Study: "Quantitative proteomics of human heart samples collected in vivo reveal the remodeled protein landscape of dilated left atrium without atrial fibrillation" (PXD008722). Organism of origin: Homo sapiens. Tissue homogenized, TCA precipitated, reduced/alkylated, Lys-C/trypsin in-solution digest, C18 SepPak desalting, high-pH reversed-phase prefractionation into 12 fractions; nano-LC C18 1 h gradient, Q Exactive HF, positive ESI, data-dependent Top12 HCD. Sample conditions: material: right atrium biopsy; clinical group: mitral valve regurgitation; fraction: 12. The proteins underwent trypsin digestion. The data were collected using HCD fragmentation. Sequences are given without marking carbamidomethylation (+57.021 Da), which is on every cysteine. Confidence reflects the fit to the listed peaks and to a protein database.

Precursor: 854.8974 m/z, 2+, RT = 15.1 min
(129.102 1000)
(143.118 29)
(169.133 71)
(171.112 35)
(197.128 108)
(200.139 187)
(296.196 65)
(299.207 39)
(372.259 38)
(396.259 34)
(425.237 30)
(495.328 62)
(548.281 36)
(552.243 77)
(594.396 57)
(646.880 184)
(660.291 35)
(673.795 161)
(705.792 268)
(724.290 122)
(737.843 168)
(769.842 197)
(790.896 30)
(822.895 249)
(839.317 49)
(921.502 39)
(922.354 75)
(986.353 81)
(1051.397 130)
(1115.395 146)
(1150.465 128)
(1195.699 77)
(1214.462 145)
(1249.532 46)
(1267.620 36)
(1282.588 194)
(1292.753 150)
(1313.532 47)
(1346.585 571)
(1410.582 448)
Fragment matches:
552.24,y4
724.29,y6
839.32,y7
986.35,y8
1115.40,y9
1214.46,y10
1313.53,y11
1410.58,y12
705.79,y12 2+
769.84,y13 2+
171.11,b2
299.21,b3
396.26,b4
495.33,b5
594.40,b6
660.29,y6-CH4SO
922.35,y8-CH4SO
1051.40,y9-CH4SO
1150.47,y10-CH4SO
1249.53,y11-CH4SO
1346.59,y12-CH4SO
673.80,y12-CH4SO 2+
737.84,y13-CH4SO 2+
921.50,b9-CH4SO
143.12,a2
822.90,prec-CH4SO 2+
296.20,internal PVV
425.24,internal PVVE
Proposed sequence: VAKPVVEM[Oxidation]DGDEM[Oxidation]TR (confidence 99%)
Chemical formula: C69H117N19O27S2
Monoisotopic mass: 1707.7808 Da
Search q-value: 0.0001
From protein: Isocitrate dehydrogenase [NADP], mitochondrial (IDH2, P48735)
Protein positions: 46-60
Taxon: Homo sapiens